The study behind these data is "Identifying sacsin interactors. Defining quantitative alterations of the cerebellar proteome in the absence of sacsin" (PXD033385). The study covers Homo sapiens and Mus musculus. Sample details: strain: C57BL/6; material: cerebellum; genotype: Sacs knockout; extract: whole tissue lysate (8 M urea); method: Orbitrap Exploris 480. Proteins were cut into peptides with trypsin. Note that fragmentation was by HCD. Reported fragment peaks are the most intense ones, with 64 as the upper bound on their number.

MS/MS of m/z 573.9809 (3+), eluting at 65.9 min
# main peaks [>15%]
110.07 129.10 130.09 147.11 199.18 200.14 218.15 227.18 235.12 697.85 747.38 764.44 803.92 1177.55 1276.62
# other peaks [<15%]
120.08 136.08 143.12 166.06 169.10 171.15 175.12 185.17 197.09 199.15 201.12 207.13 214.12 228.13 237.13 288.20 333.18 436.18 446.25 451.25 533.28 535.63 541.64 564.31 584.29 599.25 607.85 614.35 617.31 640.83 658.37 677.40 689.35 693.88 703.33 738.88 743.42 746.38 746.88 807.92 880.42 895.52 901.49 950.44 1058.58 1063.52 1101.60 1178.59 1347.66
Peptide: LIVNLMRPLAYCDAK
Confidence: 99%
Alternative assignments: none
Elemental formula: C77H130N20O20S2; Intensity explained: 57%; Backbone bonds with an ion: 11 of 14; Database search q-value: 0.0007; Measured neutral mass: 1718.921 Da; Order not shown by the fragments: M6-R7, P8-A10
Labelled peaks: 747.38: y13++, 199.18: a2+, 218.15: y2+, 697.85: y12++, 129.10: y1-H2O+, 147.11: y1+, 227.18: b2+, 200.14: y2-H2O+, 803.92: y14++, 130.09: y1-NH3+, 214.12: int VN, 640.83: y11++, 136.08: imm(Y), 880.42: y8+, 584.29: y10++, 201.12: y2-NH3+, 228.13: int NL, 333.18: y3+, 738.88: y13-NH3++, 599.25: y5+, 436.18: y4+